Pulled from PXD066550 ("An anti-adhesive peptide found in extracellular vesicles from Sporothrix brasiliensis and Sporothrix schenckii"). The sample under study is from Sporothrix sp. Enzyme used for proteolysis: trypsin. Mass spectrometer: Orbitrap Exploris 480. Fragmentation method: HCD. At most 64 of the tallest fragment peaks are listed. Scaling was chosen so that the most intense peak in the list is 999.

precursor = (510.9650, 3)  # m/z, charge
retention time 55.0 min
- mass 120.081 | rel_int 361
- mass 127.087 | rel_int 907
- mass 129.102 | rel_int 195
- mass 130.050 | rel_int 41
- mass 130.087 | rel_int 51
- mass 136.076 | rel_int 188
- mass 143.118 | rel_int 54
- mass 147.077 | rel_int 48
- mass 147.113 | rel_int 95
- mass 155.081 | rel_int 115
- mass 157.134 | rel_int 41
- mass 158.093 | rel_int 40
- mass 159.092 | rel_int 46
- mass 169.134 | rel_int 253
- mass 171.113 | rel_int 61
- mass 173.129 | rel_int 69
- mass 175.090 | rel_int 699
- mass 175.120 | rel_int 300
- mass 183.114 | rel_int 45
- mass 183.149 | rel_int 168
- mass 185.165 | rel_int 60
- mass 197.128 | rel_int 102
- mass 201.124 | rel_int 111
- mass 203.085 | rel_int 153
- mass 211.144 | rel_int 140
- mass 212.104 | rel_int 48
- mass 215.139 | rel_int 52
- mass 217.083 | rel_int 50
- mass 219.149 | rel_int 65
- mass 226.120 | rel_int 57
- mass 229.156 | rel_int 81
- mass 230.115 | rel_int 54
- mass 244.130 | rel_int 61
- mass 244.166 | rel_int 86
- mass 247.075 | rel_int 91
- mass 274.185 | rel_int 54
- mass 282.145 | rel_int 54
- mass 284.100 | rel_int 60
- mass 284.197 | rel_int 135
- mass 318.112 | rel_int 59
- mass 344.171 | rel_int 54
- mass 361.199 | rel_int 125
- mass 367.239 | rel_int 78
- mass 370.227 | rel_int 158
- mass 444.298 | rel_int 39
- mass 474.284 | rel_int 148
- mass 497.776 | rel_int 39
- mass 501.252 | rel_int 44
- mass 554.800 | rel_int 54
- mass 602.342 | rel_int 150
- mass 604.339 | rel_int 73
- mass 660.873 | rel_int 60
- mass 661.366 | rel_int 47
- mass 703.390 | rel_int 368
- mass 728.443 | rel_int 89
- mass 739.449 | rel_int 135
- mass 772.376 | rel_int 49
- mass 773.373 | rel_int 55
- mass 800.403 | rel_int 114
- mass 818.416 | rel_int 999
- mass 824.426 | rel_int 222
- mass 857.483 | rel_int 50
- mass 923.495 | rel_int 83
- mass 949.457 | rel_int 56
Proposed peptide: LPLVGGHEGAGVVVAR (probable)
Formula: C68H115N21O19
Theoretical neutral mass: 1529.8678 Da
Precursor mass error: +3.5 ppm
Bond coverage: 8 of 15
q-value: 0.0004
Measured neutral mass: 1529.873 Da
Order not shown by the fragments: L1-P2, G9-V12, V13-A15
Annotation:
- 175.120: y1
- 444.298: y4
- 728.443: y8
- 857.483: y9
- 497.776: y10^2
- 554.800: y12^2
- 604.339: y13^2
- 660.873: y14^2
- 211.144: b2
- 158.093: y1-NH3
- 183.149: a2
Probable second peptide in the scan: AMDTQLWR, 2+, precursor 510.75. Ions: b2 203.085, b3 318.112, y2 361.199, y3 474.284, y4 602.342, y5 703.390, y6 818.416, y7 949.457